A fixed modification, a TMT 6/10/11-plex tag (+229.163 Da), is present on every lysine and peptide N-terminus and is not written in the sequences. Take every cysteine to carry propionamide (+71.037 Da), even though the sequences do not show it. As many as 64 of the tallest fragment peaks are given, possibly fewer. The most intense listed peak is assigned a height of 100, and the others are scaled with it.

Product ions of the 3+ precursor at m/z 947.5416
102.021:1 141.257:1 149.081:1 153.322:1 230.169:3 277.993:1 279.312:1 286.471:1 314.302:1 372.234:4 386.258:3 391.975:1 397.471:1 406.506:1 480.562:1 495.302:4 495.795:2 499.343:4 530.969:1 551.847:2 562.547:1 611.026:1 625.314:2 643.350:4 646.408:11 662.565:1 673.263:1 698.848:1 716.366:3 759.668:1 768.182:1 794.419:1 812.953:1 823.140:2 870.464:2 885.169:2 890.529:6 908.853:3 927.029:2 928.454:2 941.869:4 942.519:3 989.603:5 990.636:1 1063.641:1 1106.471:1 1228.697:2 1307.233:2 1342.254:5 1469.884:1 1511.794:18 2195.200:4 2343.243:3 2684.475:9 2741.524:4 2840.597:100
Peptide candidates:
* GVLFPFVLNLPEKPDRGEQGAV	0.90
Formula: C126[13C]8H212N30[15N]2O35
Backbone bonds with an ion: 10 of 21
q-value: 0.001
Order not shown by the fragments: G1-V2, P5-F6, L8-N9, P11-E12, P14-D15, R16-V22
Peak identities:
102.021 1 n/a
141.257 1 n/a
149.081 1 n/a
153.322 1 n/a
230.169 3 tag ion
277.993 1 n/a
279.312 1 n/a
286.471 1 n/a
314.302 1 n/a
372.234 4 n/a
386.258 3 b2+
391.975 1 n/a
397.471 1 n/a
406.506 1 n/a
480.562 1 n/a
495.302 4 n/a
495.795 2 n/a
499.343 4 b3+
530.969 1 n/a
551.847 2 n/a
562.547 1 n/a
611.026 1 n/a
625.314 2 n/a
643.350 4 y10++
646.408 11 b4+
662.565 1 n/a
673.263 1 n/a
698.848 1 n/a
716.366 3 y7+
759.668 1 n/a
768.182 1 n/a
794.419 1 n/a
812.953 1 y13++
823.140 2 n/a
870.464 2 n/a
885.169 2 n/a
890.529 6 b6+
908.853 3 n/a
927.029 2 n/a
928.454 2 y9+
941.869 4 precursor-NH3+++
942.519 3 n/a
989.603 5 b7+
990.636 1 n/a
1063.641 1 n/a
1106.471 1 n/a
1228.697 2 n/a
1307.233 2 n/a
1342.254 5 n/a
1469.884 1 n/a
1511.794 18 y12+
2195.200 4 y18+
2343.243 3 n/a
2684.475 9 n/a
2741.524 4 n/a
2840.597 100 precursor+

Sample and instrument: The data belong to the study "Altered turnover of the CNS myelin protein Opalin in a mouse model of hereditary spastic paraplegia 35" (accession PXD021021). Species: Mus musculus. The enzyme used for digestion was trypsin. Acquisition was done on LTQ Orbitrap Velos. Peaks come from MaxQuant's processed lists, in which most multiply charged fragments are given as 1+.